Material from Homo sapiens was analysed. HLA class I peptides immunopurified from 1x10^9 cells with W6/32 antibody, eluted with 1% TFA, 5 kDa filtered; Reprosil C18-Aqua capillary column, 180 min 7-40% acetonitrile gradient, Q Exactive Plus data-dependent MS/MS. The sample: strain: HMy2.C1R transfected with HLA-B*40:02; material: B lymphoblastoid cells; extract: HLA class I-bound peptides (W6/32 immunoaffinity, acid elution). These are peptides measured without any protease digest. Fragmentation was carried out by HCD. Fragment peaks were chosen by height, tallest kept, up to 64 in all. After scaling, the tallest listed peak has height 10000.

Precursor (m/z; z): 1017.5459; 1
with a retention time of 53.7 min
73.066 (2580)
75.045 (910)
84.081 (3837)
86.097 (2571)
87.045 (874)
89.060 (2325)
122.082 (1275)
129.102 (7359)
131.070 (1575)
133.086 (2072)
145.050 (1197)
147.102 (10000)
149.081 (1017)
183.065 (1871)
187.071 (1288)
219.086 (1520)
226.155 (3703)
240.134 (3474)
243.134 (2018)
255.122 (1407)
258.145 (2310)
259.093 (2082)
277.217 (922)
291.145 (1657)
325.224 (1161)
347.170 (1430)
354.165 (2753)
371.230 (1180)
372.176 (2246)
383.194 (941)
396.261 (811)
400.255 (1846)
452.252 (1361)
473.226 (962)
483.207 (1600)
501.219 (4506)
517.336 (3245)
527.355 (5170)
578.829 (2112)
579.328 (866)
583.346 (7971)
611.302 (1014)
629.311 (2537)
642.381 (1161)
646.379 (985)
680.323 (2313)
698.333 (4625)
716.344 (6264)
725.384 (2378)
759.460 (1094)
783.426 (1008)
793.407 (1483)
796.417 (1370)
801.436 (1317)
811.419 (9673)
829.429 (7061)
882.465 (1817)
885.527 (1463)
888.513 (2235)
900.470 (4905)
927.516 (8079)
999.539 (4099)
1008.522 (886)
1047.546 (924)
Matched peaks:
517.336 → y5
646.379 → y6 +E
759.460 → y7 +L
888.513 → y8 +E
259.093 → b2 +EE
372.176 → b3 +L
501.219 → b4 +E
629.311 → b5 +K
716.344 → b6 +S
829.429 → b7 +I
900.470 → b8 +A
371.230 → y4-H2O
483.207 → b4-H2O
611.302 → b5-H2O
698.333 → b6-H2O
811.419 → b7-H2O
882.465 → b8-H2O
473.226 → a4
801.436 → a7
999.539 → precursor-H2O
400.255 → int. KSIA
84.081 → imm. K-NH3
86.097 → imm. L/I
Assignment: EELEKSIAV
Reliability: 0.99
Modified residues: none
Formula: C44H76N10O17
Matched intensity: 43%
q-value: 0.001
Source protein: Serine/threonine-protein kinase 26 (STK26, Q9P289)
Location: 379-387
Observed mass: 1016.539 Da
Residues whose order the peaks leave open: none